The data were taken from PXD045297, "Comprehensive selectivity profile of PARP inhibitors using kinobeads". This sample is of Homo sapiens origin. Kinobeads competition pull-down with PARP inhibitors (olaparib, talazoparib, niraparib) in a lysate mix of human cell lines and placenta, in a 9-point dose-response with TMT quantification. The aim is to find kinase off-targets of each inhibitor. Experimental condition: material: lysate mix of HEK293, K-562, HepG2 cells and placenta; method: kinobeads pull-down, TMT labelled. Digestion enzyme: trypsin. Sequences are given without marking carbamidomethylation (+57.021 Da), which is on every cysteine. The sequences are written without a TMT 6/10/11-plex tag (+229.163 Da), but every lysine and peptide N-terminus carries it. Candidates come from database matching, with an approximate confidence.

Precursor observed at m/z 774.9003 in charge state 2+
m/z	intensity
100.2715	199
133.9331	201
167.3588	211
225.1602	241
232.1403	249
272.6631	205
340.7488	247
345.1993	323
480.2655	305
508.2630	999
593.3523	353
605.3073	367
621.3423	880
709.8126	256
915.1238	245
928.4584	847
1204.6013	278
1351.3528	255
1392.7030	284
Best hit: DYLPPEMIEGR
How sure: 99%
Mass error: +0.2 ppm | Share of listed intensity explained: 66% | Stretches of unproven order: P4-E6, M7-E9, G10-R11
Peaks accounted for:
508.2630  b2
621.3423  b3
928.4584  y8
605.3073  y5
593.3523  a3
345.1993  b1
480.2655  a2
1204.6013  y10
232.1403  y2